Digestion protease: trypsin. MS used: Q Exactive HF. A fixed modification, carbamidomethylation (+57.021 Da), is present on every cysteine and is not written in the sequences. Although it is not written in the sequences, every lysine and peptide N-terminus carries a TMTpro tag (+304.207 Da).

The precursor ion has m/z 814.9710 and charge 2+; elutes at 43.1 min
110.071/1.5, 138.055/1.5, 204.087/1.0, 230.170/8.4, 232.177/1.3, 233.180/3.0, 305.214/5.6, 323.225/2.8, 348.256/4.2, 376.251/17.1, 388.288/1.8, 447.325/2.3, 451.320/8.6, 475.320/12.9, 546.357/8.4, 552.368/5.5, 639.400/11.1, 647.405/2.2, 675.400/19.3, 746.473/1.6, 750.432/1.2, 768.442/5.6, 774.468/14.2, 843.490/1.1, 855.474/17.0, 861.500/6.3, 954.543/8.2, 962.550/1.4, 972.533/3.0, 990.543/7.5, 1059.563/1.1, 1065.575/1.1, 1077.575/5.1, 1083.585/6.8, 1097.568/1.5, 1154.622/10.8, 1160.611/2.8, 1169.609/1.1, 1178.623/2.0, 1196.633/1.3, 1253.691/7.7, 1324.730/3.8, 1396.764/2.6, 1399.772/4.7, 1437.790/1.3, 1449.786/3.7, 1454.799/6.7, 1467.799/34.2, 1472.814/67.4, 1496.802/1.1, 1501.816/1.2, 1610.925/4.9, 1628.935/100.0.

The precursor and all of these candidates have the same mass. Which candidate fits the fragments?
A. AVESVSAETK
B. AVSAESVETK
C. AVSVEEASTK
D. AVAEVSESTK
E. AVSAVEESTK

The answer is AVAEVSESTK, option D.

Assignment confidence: confident
Fragment matches: 305.214: cleaved tag, 348.256: a1, 376.251: b1, 447.325: a2, 451.320: y1, 475.320: b2, 546.357: b3, 552.368: y2, 639.400: y3, 647.405: a4, 675.400: b4, 746.473: a5, 750.432: y4-H2O, 768.442: y4, 774.468: b5, 843.490: b6-H2O, 855.474: y5, 861.500: b6, 954.543: y6, 962.550: a7, 972.533: b7-H2O, 990.543: b7, 1059.563: b8-H2O, 1065.575: y7-H2O, 1077.575: b8, 1083.585: y7, 1154.622: y8, 1160.611: b9-H2O, 1178.623: b9, 1253.691: y9, 1628.935: parent